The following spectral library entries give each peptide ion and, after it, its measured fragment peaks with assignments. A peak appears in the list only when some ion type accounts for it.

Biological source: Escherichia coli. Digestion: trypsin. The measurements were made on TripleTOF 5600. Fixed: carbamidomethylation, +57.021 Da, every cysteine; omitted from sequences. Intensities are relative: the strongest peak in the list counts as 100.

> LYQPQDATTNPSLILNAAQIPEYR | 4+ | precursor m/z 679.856
m/z 86.10 I 16 "immonium L/I"
m/z 136.07 I 6 "immonium Y"
m/z 228.13 I 6 "internal LN"
m/z 249.16 I 8 "a2"
m/z 277.15 I 22 "b2"
m/z 299.17 I 8 "internal LNA"
m/z 338.18 I 23 "y2"
m/z 341.14 I 7 "internal PQD"
m/z 405.21 I 25 "b3"
m/z 411.26 I 7 "internal PSLI"
m/z 412.18 I 9 "internal PQDA"
m/z 547.25 I 22 "y4-NH3"
m/z 564.28 I 100 "y4"
m/z 677.35 I 7 "y5"
m/z 728.32 I 11 "b6-NH3"
m/z 745.35 I 10 "b6"
m/z 788.40 I 10 "y6-NH3"
m/z 805.41 I 56 "y6"
m/z 816.40 I 10 "b7"
m/z 876.47 I 23 "y7"
m/z 947.49 I 12 "y8"
m/z 1000.48 I 6 "b9-H2O"
m/z 1061.53 I 24 "y9"
m/z 1114.52 I 8 "b10-H2O"
m/z 1132.55 I 10 "b10"
m/z 1174.64 I 13 "y10"
m/z 1287.70 I 6 "y11"
m/z 1298.59 I 7 "b12-H2O"
m/z 1411.70 I 12 "b13-H2O"
m/z 1584.88 I 17 "y14"
Conf.: 99%

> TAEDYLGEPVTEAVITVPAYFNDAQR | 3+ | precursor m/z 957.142
m/z 302.13 I 39 "b3"
m/z 374.21 I 34 "y3"
m/z 417.16 I 33 "b4"
m/z 580.22 I 43 "b5"
m/z 675.29 I 26 "b6-H2O"
m/z 693.32 I 63 "b6"
m/z 732.34 I 57 "y6-H2O"
m/z 750.35 I 37 "y6"
m/z 861.38 I 68 "b8-H2O"
m/z 879.37 I 67 "b8"
m/z 913.41 I 68 "y7"
m/z 984.46 I 37 "y8"
m/z 1064.48 I 52 "y9-NH3"
m/z 1075.51 I 22 "b10"
m/z 1081.51 I 100 "y9"
m/z 1180.59 I 96 "y10"
m/z 1281.63 I 70 "y11"
m/z 1287.59 I 37 "b12-H2O"
m/z 1376.62 I 58 "b13"
m/z 1394.72 I 57 "y12"
m/z 1475.69 I 37 "b14"
Conf.: 99%